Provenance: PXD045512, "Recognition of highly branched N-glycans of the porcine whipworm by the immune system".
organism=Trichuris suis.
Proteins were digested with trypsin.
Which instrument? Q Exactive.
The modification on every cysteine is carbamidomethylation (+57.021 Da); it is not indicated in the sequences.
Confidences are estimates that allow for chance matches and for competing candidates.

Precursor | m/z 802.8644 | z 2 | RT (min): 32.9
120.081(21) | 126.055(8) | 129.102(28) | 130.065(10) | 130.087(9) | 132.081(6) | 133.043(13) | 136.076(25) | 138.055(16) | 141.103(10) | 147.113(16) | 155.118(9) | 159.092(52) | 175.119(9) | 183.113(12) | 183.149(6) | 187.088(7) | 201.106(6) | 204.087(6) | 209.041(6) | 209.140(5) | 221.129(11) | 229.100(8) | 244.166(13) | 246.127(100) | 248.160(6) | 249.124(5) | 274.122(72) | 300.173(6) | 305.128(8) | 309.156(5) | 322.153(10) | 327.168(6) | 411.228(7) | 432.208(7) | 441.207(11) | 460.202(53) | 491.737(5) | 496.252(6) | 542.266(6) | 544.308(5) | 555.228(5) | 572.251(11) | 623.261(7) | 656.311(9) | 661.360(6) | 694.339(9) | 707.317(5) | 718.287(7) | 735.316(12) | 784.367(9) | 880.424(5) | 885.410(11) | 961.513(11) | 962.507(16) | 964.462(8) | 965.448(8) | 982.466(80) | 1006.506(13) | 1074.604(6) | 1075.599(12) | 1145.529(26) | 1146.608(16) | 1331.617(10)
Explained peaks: 147.113 y1 +K | 248.160 y2 +T | 411.228 y3 +Y | 542.266 y4 +M | 656.311 y5 +N | 784.367 y6 +Q | 885.410 y7 +T | 982.466 y8 +P | 491.737 y8^2 | 1145.529 y9 +Y | 1331.617 y10 +W | 274.122 b2 +CL | 460.202 b3 +W | 623.261 b4 +Y | 129.102 y1-18 | 130.087 y1-17 | 964.462 y8-18 | 965.448 y8-17 | 133.043 a1 | 246.127 a2 | 432.208 a3 | 300.173 int. LW | 309.156 int. PTQ-18 | 327.168 int. PTQ | 441.207 int. PTQN | 572.251 int. PTQNM | 735.316 int. PTQNMY | 136.076 imm(Y) | 159.092 imm(W)
Interpretation: CLWYPTQNMYTK, confident
Mods: only the fixed ones; Formula: C73H105N17O20S2; Explained intensity: 66%; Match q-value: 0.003; Neutral mass: 1603.714 Da; Order not shown by the fragments: C1-L2